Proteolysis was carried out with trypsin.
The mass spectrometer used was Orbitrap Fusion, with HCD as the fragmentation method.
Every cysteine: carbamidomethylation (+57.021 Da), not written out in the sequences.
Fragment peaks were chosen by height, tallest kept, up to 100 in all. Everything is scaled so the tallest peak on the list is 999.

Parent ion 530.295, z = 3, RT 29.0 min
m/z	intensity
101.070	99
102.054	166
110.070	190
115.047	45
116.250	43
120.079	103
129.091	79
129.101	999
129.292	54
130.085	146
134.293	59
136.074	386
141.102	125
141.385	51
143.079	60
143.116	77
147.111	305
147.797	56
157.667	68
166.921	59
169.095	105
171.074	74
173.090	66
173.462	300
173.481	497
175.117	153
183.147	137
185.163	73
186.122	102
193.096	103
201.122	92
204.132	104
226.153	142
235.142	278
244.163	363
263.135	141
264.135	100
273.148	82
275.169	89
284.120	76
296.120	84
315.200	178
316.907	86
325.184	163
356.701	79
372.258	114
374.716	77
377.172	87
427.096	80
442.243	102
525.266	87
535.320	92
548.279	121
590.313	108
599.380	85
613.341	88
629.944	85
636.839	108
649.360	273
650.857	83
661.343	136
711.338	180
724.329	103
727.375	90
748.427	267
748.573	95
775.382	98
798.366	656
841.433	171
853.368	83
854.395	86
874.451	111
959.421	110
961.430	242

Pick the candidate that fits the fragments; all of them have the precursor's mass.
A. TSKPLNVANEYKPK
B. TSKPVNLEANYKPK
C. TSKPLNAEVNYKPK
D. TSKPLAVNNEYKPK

TSKPLNAEVNYKPK, listed as C. The b and y ion matches total 5 for A, 7 for B, 11 for C and 5 for D.

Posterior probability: 0.99
Annotation: {"y1-H2O": 129.101, "immonium Y": 136.074, "y2": 244.163, "y1": 147.111, "y5": 649.360, "y6": 748.427, "b8": 841.433, "immonium E": 102.054, "y5++": 325.184, "y1-NH3": 130.085, "y2-H2O": 226.153, "y3": 372.258, "y11++": 636.839, "y4": 535.320, "b7++": 356.701, "y6++": 374.716, "b2-H2O": 171.074}